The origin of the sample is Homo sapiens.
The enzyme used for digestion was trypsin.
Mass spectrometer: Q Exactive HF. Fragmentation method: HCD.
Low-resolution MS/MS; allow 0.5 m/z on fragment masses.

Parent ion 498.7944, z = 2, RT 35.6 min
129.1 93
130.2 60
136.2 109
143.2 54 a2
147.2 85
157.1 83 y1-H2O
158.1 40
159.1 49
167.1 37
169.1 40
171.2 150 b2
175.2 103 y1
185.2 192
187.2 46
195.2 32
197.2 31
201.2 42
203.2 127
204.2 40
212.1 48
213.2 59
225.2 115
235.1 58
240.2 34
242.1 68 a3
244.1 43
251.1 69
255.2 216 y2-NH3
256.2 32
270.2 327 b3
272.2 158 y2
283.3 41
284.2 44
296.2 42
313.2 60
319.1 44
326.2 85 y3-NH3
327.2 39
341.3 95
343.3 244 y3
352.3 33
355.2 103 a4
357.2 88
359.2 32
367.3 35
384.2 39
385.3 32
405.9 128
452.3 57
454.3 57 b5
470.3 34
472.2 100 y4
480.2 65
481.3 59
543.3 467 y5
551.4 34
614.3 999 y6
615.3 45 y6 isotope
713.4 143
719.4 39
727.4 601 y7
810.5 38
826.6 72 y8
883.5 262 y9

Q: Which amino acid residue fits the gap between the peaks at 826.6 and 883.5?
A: Subtraction gives 56.9, which matches the residue mass of glycine (G) (57.0).

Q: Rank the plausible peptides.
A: LGVIAAEAPR (confidence 99%)

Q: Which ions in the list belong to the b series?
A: b2, b3 and b5.

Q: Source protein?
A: Tripartite motif-containing protein 72 (TRIM72, Q6ZMU5), residues 359 to 368.